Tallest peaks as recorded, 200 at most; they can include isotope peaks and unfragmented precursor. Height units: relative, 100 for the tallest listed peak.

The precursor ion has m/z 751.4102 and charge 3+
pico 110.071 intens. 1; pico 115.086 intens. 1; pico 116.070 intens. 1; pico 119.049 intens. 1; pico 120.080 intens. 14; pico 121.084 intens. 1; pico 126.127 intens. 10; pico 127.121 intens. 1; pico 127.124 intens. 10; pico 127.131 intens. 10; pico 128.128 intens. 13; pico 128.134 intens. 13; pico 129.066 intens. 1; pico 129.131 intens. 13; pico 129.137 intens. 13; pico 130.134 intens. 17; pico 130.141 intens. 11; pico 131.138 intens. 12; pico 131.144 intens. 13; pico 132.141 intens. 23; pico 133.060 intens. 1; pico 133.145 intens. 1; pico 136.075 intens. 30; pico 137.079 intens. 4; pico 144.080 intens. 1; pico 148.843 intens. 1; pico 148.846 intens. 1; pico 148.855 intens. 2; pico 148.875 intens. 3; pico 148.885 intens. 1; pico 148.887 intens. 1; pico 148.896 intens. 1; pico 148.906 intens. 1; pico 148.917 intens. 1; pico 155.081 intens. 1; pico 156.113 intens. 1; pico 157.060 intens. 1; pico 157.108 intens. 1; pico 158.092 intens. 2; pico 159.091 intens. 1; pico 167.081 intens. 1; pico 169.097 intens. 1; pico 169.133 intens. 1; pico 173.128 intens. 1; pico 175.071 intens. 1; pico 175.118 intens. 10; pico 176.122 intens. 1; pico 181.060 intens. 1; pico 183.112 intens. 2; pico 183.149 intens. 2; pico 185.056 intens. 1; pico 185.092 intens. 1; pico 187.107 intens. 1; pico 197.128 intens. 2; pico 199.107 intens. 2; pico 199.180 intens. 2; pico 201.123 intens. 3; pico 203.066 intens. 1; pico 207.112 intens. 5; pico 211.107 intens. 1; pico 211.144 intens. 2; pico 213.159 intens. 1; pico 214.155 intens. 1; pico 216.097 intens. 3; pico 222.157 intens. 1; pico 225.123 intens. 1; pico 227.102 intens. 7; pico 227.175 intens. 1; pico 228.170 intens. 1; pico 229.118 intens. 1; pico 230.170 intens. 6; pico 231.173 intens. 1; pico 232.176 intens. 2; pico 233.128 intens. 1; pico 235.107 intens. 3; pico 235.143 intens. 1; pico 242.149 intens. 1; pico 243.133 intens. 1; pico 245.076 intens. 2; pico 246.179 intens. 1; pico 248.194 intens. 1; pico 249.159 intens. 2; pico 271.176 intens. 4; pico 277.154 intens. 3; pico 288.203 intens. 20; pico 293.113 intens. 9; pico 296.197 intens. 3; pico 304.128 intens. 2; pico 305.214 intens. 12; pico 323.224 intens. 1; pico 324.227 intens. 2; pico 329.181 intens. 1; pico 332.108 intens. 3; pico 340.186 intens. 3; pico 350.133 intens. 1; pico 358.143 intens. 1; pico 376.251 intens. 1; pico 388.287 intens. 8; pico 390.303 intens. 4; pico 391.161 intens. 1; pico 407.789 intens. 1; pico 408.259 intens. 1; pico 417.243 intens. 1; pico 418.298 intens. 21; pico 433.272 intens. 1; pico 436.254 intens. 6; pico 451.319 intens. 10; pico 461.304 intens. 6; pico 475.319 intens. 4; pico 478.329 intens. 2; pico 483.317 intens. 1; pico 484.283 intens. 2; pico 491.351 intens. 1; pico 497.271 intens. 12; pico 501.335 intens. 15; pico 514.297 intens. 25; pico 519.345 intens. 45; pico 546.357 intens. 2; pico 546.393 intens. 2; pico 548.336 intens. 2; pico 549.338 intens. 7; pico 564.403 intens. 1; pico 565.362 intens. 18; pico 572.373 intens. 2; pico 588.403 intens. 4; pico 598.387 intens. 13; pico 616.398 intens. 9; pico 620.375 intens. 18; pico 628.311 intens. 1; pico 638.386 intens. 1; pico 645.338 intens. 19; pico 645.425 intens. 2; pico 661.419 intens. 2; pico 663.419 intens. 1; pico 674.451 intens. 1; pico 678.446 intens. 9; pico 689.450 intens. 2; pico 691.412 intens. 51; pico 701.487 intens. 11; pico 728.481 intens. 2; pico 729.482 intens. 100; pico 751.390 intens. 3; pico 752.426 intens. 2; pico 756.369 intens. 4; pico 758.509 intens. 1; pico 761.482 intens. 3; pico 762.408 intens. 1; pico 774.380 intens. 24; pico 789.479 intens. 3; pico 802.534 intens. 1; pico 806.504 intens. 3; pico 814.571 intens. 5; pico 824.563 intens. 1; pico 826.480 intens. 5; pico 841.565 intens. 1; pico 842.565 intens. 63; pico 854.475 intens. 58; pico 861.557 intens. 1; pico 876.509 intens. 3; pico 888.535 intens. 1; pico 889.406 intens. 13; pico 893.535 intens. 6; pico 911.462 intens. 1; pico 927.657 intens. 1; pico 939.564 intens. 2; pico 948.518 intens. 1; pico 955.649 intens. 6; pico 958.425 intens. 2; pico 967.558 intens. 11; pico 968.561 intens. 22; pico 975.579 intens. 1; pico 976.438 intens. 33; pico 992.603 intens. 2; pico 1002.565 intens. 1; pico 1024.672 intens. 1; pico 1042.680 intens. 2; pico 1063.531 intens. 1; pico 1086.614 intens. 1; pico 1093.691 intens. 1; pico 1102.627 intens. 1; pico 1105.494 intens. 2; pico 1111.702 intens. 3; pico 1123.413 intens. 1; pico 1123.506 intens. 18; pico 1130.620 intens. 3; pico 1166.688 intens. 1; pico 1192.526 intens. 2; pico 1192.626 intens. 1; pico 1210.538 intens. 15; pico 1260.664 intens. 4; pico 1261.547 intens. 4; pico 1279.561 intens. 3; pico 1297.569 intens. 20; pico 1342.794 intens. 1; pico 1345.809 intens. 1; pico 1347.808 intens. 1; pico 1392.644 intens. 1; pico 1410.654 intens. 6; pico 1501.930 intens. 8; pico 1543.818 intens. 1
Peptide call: [+304.2071]-LTPLLLSSFSDEMPEIR [0.99]
Molecular formula: C95[13C]7H167N21[15N]2O31S; Calculated mass: 2251.2095 Da; Error: -0.3 ppm; Bond coverage: 16 of 16; Protein match: Dynein axonemal assembly factor 5 (Dnaaf5, B9EJR8)
Ions assigned: b4 729.48 | b5 842.57 | b2 519.35 | y8 976.44 | y4 514.30 | y6 774.38 | reporter 132.14 | b1 418.30 | y11 1297.57 | y2 288.20 | y5 645.34 | y9 1123.51 | reporter 130.13 | b2-H2O 501.34 | y10 1210.54 | Imm-F 120.08 | reporter 128.13 | reporter 128.13 | reporter 129.13 | y7 889.41 | reporter 129.14 | b3-H2O 598.39 | reporter 131.14 | cleaved tag 305.21 | reporter 131.14 | y4-NH3 497.27 | reporter 130.14 | a4 701.49 | reporter 127.13 | y1 175.12 | reporter 126.13 | reporter 127.12 | b3 616.40 | internal-PE 227.10 | y12 1410.65 | b6 955.65 | a5 814.57 | internal-SF-CO 207.11 | a3 588.40 | a1 390.30 | y6-H2O 756.37 | y2-NH3 271.18 | internal-LS 201.12 | internal-SF 235.11 | y11-H2O 1279.56 | b8-H2O 1111.70 | internal-PEI 340.19 | internal-SDE 332.11 | internal-LS-H2O 183.11 | internal-PL 211.14 | internal-DE 245.08 | y10-H2O 1192.53 | b7 1042.68 | internal-TP 199.11 | internal-PL-CO 183.15 | y1-NH3 158.09 | internal-LL-CO 199.18 | internal-PLL 324.23 | y8-H2O 958.43 | y9-H2O 1105.49 | y3 417.24 | internal-LL 227.18 | internal-SS-H2O 157.06 | internal-EMP 358.14 | internal-LS-CO 173.13 | y5-NH3 628.31 | a2 491.35 | y1 M+1 176.12 | internal-FSD 350.13 | internal-SD 203.07 | internal-SS 175.07 | Imm-F M+1 121.08 | y12-H2O 1392.64 | reporter 133.15 | b7-H2O 1024.67 | b10-H2O 1345.81 | a6 927.66 | internal-SD-H2O 185.06 | reporter 127.12 | y1-H2O 157.11 | internal-EI 243.13 | internal-EI-H2O 225.12
Another precursor seems to contribute: [+304.2071]-MLAAYLYEVSQLK[+304.2071]N/3 at m/z 751.09, with y1 133.06 | b2 549.34 | y2 565.36 | b3 620.38 | y3 678.45 | b4 691.41 | y4 806.50 | b5 854.48 | y5 893.54 | b6 967.56 | y6 992.60 | b7 1130.62

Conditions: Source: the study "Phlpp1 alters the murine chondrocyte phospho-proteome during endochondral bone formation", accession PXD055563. Sample organism: Mus musculus. Protease: trypsin. Tandem mass spectra were obtained on Orbitrap Fusion Lumos.